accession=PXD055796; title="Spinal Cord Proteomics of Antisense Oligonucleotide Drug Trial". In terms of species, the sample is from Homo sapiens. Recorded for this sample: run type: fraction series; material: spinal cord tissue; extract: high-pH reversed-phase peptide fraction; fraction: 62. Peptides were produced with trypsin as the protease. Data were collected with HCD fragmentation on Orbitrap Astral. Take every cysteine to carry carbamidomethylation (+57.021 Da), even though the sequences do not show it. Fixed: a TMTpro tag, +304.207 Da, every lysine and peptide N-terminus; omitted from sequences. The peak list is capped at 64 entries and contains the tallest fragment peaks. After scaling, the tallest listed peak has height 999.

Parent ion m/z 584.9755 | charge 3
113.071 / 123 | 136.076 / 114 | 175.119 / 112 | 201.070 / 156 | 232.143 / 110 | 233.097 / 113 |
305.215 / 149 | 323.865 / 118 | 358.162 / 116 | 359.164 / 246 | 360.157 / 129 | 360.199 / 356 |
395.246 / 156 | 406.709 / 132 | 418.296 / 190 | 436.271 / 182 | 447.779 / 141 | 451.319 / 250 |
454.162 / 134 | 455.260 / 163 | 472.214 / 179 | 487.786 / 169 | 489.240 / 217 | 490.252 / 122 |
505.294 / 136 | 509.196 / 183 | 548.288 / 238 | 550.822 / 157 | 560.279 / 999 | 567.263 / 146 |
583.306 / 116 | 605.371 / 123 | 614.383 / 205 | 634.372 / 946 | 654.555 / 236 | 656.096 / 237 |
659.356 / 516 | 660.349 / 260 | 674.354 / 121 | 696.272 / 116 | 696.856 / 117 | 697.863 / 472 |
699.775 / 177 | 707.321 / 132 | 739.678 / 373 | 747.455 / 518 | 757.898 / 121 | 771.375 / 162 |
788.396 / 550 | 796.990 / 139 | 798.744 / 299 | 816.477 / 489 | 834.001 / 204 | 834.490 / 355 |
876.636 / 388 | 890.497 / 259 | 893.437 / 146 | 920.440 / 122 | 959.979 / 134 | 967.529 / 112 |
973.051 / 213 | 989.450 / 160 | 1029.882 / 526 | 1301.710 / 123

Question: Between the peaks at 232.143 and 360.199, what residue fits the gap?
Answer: They sit 128.056 apart, and that matches glutamine (Q) (residue mass 128.059).

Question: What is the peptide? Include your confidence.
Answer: ISEISMEVAEQGR 99%

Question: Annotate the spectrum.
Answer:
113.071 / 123 [unassigned] | 136.076 / 114 [unassigned] | 175.119 / 112 [y1] | 201.070 / 156 [unassigned] | 232.143 / 110 [y2] | 233.097 / 113 [unassigned] |
305.215 / 149 [tag ion] | 323.865 / 118 [unassigned] | 358.162 / 116 [unassigned] | 359.164 / 246 [unassigned] | 360.157 / 129 [internal-MEV] | 360.199 / 356 [y3] |
395.246 / 156 [unassigned] | 406.709 / 132 [unassigned] | 418.296 / 190 [b1] | 436.271 / 182 [unassigned] | 447.779 / 141 [unassigned] | 451.319 / 250 [unassigned] |
454.162 / 134 [unassigned] | 455.260 / 163 [unassigned] | 472.214 / 179 [y4-NH3] | 487.786 / 169 [unassigned] | 489.240 / 217 [y4] | 490.252 / 122 [unassigned] |
505.294 / 136 [unassigned] | 509.196 / 183 [unassigned] | 548.288 / 238 [unassigned] | 550.822 / 157 [unassigned] | 560.279 / 999 [y5] | 567.263 / 146 [unassigned] |
583.306 / 116 [unassigned] | 605.371 / 123 [unassigned] | 614.383 / 205 [unassigned] | 634.372 / 946 [b3] | 654.555 / 236 [unassigned] | 656.096 / 237 [unassigned] |
659.356 / 516 [y6] | 660.349 / 260 [unassigned] | 674.354 / 121 [unassigned] | 696.272 / 116 [unassigned] | 696.856 / 117 [unassigned] | 697.863 / 472 [unassigned] |
699.775 / 177 [unassigned] | 707.321 / 132 [unassigned] | 739.678 / 373 [unassigned] | 747.455 / 518 [b4] | 757.898 / 121 [unassigned] | 771.375 / 162 [y7-NH3] |
788.396 / 550 [y7] | 796.990 / 139 [unassigned] | 798.744 / 299 [unassigned] | 816.477 / 489 [b5-H2O] | 834.001 / 204 [unassigned] | 834.490 / 355 [b5] |
876.636 / 388 [unassigned] | 890.497 / 259 [unassigned] | 893.437 / 146 [unassigned] | 920.440 / 122 [unassigned] | 959.979 / 134 [unassigned] | 967.529 / 112 [unassigned] |
973.051 / 213 [unassigned] | 989.450 / 160 [y9-NH3] | 1029.882 / 526 [unassigned] | 1301.710 / 123 [unassigned]

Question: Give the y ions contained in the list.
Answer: y1, y2, y3, y4, y5, y6 and y7.

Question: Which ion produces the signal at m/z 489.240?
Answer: The peak at m/z 489.240 belongs to y4, i.e. the last 4 residues (EQGR), charge 1+.

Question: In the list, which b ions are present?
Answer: b1, b3, b4 and b5.

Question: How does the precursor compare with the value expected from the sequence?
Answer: Error in ppm: -0.1 (calculated m/z 584.9756).